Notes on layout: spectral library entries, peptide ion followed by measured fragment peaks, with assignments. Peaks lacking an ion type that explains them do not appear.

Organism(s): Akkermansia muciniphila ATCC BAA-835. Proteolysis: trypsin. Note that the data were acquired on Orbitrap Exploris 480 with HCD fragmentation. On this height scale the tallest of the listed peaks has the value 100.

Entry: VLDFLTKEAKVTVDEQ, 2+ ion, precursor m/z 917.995
147.076 87 y1
185.165 64 a2
213.160 46 b2
258.109 40 y2-H2O
328.187 100 b3
376.187 43 internal LDF
391.145 34 y3
447.259 40 a4
475.256 51 b4
588.339 27 b5
591.260 32 y5
780.444 29 b14 2+
780.942 46 b14 2+ M+1
818.429 29 y7
889.460 28 y8
909.478 43 prec-NH3 2+
946.523 38 b8
1000.503 30 y9-H2O
1017.557 41 b9
1146.613 52 y10
1244.723 38 b11
1247.648 59 y11
Probability: 99%

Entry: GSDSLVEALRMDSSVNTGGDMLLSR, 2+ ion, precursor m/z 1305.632
145.060 29 b2
175.120 18 y1
262.154 3 y2
488.318 3 y4
619.359 71 y5
931.456 4 y9-H2O
949.478 5 y9
961.978 28 y18 2+
1028.557 5 b10
1046.507 5 y10-NH3
1063.516 6 y10
1131.580 3 a11
1132.584 4 y21 2+
1159.590 5 b11
1162.572 4 y11
1176.091 100 y22 2+
1233.607 4 y23 2+
1274.610 51 b12
1296.635 61 prec-H2O 2+
1336.656 52 y13
1451.697 6 y14
Probability: 99%

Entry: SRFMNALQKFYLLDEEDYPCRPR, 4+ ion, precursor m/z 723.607
101.071 14 imm. Q
102.055 11 imm. E
120.081 24 imm. F
136.076 16 imm. Y
175.119 6 y1
242.150 6 internal LQ
272.172 7 y2
283.143 7 internal FY-CO
311.139 6 internal FY
345.655 6 b6-NH3 2+
354.167 9 b6 2+
396.203 86 y6 2+
453.718 8 y7 2+
518.236 9 y8 2+
582.758 31 y9 2+
603.318 14 b10-H2O 2+
611.311 12 y5-NH3
612.321 36 b10 2+
628.337 10 y5
636.292 12 b5
640.272 18 y10 2+
648.649 9 y15 3+
679.336 8 a6
685.335 6 b11-NH3 2+
693.856 7 b11 2+
696.814 36 y11 2+
707.330 57 b6
719.350 16 prec-NH3 4+
719.599 19 prec-NH3 4+ M+1
753.357 50 y12 2+
791.398 27 y6
820.415 55 b7
834.889 92 y13 2+
864.448 7 b14 2+
908.425 100 y14 2+
920.480 12 a8
948.473 60 b8
972.470 39 y15 2+
1027.989 10 y16-NH3 2+
1036.502 19 y16 2+
1051.015 15 b17 2+
1076.564 14 b9
Probability: 99%

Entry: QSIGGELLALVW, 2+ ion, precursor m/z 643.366
159.092 17 imm. W
185.129 8 internal LA
185.165 8 internal LV-CO
205.097 100 y1
213.160 5 internal LV
216.098 4 b2
284.197 3 internal ALV
298.213 5 internal LLA
304.166 55 y2
311.172 5 b3-H2O
329.183 4 b3
357.177 10 internal IGGE
426.202 7 b5-NH3
554.256 5 b6-H2O
555.244 13 b6-NH3
572.268 9 b6
667.343 15 b7-H2O
668.326 20 b7-NH3
685.352 43 b7
770.444 4 a8
780.426 16 b8-H2O
781.413 19 b8-NH3
798.435 27 b8
841.480 7 a9
851.463 41 b9-H2O
852.455 25 b9-NH3
869.473 60 b9
964.547 17 b10-H2O
982.556 14 b10
Probability: 99%

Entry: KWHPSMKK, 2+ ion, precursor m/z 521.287
101.107 4 a1
110.071 15 imm. H
129.102 85 y1-H2O
130.086 17 y1-NH3
147.113 23 y1
159.092 13 imm. W
167.082 2 internal PS-H2O
185.092 2 internal PS
235.119 11 internal HP
257.198 2 y2-H2O
260.142 8 internal MK
275.207 11 y2
297.171 2 b2-H2O
298.120 5 internal PSM-H2O
298.156 22 b2-NH3
315.181 16 b2
316.130 7 internal PSM
324.145 13 internal WH
347.174 3 internal SMK
355.194 4 y6-H2O 2+
364.200 12 y6 2+
406.248 5 y3
424.243 5 a3
434.231 14 b3-H2O
439.720 2 b7-NH3 2+
444.226 23 internal PSMK
448.233 8 b7 2+
452.240 45 b3
457.241 12 y7 2+
475.270 4 y4-H2O
493.280 14 y4
512.276 9 prec-H2O 2+
512.775 18 prec-NH3 2+
572.323 10 y5-H2O
590.333 100 y5
709.382 20 y6-H2O
727.391 49 y6
749.359 4 b6-H2O
750.343 2 b6-NH3
767.367 15 b6
895.457 17 b7
913.471 37 y7
Probability: 99%